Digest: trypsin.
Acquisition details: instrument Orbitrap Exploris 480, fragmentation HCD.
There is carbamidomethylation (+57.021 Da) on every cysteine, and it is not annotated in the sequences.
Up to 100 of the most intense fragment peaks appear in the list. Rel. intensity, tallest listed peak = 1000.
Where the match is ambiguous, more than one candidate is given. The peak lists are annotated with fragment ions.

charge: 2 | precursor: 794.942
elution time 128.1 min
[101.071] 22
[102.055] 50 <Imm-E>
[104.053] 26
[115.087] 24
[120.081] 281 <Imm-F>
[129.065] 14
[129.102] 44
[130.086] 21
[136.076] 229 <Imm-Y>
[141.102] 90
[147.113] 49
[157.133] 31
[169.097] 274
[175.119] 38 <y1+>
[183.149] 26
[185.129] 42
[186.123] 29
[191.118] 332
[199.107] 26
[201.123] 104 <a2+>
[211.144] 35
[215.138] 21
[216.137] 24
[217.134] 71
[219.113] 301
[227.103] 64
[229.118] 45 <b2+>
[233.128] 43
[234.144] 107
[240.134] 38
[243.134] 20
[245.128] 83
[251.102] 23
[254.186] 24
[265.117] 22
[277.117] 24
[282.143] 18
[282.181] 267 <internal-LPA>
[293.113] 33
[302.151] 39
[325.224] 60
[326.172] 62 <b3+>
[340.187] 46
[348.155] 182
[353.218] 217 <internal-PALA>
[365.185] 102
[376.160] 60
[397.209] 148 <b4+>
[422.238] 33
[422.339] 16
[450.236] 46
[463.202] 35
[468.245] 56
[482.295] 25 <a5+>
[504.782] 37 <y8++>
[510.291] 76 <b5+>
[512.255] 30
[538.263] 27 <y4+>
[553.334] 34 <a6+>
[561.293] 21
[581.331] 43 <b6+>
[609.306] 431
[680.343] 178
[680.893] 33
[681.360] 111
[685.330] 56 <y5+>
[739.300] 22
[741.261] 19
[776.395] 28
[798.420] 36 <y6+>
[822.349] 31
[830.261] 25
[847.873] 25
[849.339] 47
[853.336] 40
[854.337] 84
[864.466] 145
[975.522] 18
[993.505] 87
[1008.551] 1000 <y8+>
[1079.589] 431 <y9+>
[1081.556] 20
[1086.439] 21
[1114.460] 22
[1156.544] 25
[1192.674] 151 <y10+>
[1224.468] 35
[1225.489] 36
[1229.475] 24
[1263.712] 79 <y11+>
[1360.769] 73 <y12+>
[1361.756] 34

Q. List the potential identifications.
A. DLPALAPIIFAYER
Conf.: high

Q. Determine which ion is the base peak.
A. The m/z 1008.551 peak is y8+, meaning the last 8 residues (PIIFAYER), charge 1+.

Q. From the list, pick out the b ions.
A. b2, b3, b4, b5 and b6.

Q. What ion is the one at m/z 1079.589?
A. The peak at m/z 1079.589 comes from y9+, that is, the last 9 residues (APIIFAYER), charge 1+.

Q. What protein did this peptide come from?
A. Dehydrogenase/oxidoreductase (RL1829, Q1MI86, Rhizobium johnstonii), residues 526 to 539 (not unique: other genes encoding it, 1).